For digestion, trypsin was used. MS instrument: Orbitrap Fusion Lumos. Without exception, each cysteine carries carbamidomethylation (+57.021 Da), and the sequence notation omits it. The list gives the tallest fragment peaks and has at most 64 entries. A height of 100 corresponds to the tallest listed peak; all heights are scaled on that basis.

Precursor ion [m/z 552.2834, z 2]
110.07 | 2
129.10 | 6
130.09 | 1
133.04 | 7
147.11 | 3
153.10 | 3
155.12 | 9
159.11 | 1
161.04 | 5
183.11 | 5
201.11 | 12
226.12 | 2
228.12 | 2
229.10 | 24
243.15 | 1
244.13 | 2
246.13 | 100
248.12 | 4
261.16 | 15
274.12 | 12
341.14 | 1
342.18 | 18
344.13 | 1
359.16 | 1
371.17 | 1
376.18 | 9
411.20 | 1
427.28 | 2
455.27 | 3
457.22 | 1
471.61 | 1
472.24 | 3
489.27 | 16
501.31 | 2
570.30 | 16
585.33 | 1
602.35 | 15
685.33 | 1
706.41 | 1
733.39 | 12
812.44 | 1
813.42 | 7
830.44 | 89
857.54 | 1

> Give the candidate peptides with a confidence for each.
CLPMILDNK (prob. 0.99)

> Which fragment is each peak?
147.11 → y1
261.16 → y2
376.18 → y3
489.27 → y4
602.35 → y5
733.39 → y6
830.44 → y7
274.12 → b2
371.17 → b3
129.10 → y1-H2O
130.09 → y1-NH3
243.15 → y2-H2O
244.13 → y2-NH3
359.16 → y3-NH3
472.24 → y4-NH3
812.44 → y7-H2O
813.42 → y7-NH3
133.04 → a1
246.13 → a2
201.11 → int PM-CO
229.10 → int PM
342.18 → int LPM
455.27 → int LPMI
570.30 → int PMILD

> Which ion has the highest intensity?
The identity of the m/z 246.13 peak is a2: the first 2 residues (CL), charge 1+, minus CO.